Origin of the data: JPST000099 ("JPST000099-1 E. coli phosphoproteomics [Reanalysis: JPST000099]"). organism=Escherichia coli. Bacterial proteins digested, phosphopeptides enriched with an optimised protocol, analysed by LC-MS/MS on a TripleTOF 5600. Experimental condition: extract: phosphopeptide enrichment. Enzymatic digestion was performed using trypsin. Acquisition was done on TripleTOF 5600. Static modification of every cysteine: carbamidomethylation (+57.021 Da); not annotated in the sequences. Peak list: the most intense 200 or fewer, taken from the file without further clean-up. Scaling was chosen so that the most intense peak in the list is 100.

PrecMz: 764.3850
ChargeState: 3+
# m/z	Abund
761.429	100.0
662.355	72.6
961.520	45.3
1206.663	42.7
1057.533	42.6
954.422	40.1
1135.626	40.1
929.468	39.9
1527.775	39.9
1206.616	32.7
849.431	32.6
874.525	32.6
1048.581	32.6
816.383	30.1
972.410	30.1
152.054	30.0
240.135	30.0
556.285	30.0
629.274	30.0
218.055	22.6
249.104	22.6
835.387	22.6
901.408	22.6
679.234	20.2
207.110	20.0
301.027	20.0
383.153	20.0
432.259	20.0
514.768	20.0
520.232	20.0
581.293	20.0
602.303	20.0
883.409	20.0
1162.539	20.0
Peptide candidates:
* FKTYGCGSAIASSSLVTEWVK [0.90]
Calculated monoisotopic mass: 2290.1304 Da
Share of listed intensity explained: 34%
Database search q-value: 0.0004
Observed mass: 2290.133 Da
Order not shown by the fragments: F1-A9, A11-S12, S14-L15, T17-E18, W19-K21
Marked peaks: y(3) = 432.259, y(5) = 662.355, y(6) = 761.429, y(8) = 961.520, y(9) = 1048.581, y(11) = 1206.616, b(9) = 972.410, b(9)-H2O = 954.422